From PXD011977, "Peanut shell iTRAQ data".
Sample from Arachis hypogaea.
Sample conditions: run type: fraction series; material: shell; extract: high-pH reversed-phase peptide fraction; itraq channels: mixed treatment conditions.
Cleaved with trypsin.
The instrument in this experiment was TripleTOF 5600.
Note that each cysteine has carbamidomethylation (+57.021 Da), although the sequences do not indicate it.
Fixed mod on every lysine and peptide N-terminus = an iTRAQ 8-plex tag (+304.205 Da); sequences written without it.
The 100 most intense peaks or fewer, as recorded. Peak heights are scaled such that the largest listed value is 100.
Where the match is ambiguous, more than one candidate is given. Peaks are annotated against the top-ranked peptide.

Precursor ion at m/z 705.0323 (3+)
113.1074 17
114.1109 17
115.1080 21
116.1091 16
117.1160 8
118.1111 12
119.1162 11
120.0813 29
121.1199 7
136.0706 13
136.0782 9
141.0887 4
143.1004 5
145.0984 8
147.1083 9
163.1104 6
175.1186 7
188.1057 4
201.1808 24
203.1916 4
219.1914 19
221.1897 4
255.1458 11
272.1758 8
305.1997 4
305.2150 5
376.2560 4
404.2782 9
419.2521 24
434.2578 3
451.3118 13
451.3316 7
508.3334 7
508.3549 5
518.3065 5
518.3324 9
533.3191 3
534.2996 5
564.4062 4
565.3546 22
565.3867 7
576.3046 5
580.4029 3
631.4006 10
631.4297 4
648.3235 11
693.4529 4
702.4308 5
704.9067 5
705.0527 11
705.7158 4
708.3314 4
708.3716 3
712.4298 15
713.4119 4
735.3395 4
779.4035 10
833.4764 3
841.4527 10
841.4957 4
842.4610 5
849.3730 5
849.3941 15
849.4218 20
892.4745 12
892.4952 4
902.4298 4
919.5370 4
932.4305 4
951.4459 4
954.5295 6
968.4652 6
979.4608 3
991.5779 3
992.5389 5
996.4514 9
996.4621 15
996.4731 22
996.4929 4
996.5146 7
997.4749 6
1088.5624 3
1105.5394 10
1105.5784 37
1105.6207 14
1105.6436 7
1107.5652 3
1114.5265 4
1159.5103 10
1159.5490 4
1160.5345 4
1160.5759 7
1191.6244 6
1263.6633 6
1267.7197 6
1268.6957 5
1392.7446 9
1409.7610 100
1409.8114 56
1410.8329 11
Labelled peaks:
451.3118 y1 +K
508.3334 y2 +G
565.3546 y3 +G
712.4298 y4 +F
841.4527 y5 +E
419.2521 b1 +N
648.3235 b3 +ND
735.3395 b4 +S
849.3941 b5 +N
996.4731 b6 +F
1159.5490 b7 +Y
979.4608 b6-NH3
968.4652 a6
136.0782 Imm-Y
113.1074 tag reporter
114.1109 tag reporter
115.1080 tag reporter
116.1091 tag reporter
117.1160 tag reporter
118.1111 tag reporter
119.1162 tag reporter
121.1199 tag reporter
842.4610 y5 iso1
997.4749 b6 iso1
What it could be: {"NNDSNFYIEFGGK": 0.99}
Modifications: only the fixed ones; Elemental formula: C81[13C]14H141N23[15N]2O29; Theoretical neutral mass: 2112.0737 Da; Backbone bonds with an ion: 11 of 12; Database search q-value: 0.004; Protein: Uncharacterized protein (Ahy_B03g062802, A0A444ZVR5); Location: 546-558; Taxon: Arachis hypogaea; Order taken from the database: N2-D3